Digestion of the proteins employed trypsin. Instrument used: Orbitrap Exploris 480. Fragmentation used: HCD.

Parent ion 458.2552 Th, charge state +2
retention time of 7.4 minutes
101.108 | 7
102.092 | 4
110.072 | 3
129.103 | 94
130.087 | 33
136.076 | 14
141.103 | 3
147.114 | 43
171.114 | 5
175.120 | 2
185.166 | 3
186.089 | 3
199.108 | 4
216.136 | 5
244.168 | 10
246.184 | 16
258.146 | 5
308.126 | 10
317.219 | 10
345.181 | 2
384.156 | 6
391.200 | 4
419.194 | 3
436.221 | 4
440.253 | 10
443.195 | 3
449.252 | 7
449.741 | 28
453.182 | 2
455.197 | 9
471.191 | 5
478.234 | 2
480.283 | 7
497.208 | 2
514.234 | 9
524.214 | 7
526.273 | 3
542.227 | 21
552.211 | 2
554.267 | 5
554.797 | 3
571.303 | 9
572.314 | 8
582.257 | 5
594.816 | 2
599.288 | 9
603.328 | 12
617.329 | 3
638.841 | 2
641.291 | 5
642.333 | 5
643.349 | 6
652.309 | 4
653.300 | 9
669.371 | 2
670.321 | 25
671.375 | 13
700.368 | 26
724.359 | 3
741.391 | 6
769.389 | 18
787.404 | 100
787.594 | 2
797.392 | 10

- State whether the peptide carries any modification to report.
  No reportable modification.

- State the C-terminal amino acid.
  K, lysine.

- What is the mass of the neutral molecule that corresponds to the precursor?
  Taking the proton mass 1.00728 off the m/z and then multiplying by 2 gives 914.496 Da.

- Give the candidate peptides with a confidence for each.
  KSGYYAVK
Certainty: 0.99

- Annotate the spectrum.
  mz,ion
101.108,a1
129.103,y1-H2O
130.087,y1-NH3
136.076,immonium Y
147.114,y1
171.114,int(AV)
199.108,b2-NH3
216.136,b2
246.184,y2
308.126,int(SGY)
317.219,y3
384.156,int(GYY)
419.194,b4-NH3
436.221,b4
449.252,precursor-H2O++
449.741,precursor-NH3++
455.197,int(GYYA)
471.191,int(SGYY)
480.283,y4
582.257,b5-NH3
599.288,b5
642.333,a6
643.349,y5
652.309,b6-H2O
653.300,b6-NH3
670.321,b6
700.368,y6
769.389,b7
787.404,y7

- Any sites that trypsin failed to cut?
  The peptide has 1, after K1.

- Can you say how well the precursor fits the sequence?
  Using the theoretical m/z of 458.2504, one obtains an error of +10.6 ppm.

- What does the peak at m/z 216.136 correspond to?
  The ion b2 accounts for m/z 216.136: the first 2 residues (KS), charge 1+.